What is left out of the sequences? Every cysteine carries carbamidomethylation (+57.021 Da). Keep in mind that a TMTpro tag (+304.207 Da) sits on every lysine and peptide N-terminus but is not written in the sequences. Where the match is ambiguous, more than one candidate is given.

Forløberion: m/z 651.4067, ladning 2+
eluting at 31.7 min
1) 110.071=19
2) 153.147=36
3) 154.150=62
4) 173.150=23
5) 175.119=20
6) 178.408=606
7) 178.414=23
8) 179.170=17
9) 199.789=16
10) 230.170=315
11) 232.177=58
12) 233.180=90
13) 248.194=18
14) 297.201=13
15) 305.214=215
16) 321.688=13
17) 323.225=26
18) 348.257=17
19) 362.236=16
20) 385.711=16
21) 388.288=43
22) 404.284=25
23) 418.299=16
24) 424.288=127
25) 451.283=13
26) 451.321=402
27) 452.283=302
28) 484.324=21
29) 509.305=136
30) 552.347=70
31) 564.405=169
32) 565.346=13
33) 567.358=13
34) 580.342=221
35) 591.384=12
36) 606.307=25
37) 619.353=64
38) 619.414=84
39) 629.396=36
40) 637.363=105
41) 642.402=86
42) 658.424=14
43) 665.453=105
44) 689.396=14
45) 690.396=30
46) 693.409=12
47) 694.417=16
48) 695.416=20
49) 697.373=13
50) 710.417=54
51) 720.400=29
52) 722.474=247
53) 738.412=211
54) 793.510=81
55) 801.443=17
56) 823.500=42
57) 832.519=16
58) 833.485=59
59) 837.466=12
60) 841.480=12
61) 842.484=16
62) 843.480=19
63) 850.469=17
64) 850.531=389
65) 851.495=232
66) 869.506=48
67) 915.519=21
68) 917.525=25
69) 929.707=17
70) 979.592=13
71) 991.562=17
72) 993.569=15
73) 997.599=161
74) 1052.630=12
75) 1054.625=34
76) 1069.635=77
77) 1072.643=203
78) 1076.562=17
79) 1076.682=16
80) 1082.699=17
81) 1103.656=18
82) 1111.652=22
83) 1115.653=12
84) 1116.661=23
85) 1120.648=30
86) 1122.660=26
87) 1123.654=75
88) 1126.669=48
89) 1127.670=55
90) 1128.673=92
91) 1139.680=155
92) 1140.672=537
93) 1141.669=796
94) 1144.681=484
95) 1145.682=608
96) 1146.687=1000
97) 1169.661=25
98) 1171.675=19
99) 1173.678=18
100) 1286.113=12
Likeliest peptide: FGAGTLK
Confidence: confident, 99%
PTMs: only the fixed ones
Precursor error: -0.9 ppm
Matched intensity: 34%
Protein's organism: Homo sapiens
Residues the ladder does not order: none
Marked peaks: {"305.214": "cleaved tag", "424.288": "a1", "451.321": "y1", "452.283": "b1", "509.305": "b2", "552.347": "a3", "564.405": "y2", "580.342": "b3", "619.353": "b4-H2O", "637.363": "b4", "642.402": "precursor-H2O++", "665.453": "y3", "710.417": "a5", "720.400": "b5-H2O", "722.474": "y4", "738.412": "b5", "793.510": "y5", "823.500": "a6", "832.519": "y6-H2O", "833.485": "b6-H2O", "850.531": "y6", "851.495": "b6"}

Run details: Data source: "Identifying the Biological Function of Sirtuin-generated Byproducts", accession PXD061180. Source organism: Homo sapiens. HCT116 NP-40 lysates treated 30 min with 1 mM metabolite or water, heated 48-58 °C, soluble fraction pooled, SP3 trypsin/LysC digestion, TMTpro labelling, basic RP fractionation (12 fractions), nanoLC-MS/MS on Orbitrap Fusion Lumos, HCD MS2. The sample: strain: HCT116; material: cell lysate; extract: soluble fraction after 48-58 °C heat gradient; multiplexed treatments: water control, O-acetyl-ADP-ribose, ADP-ribose, nicotinamide, NAD, AMP (1 mM each). The digesting enzyme was trypsin. The instrument in this experiment was Orbitrap Fusion Lumos; ions were fragmented by HCD.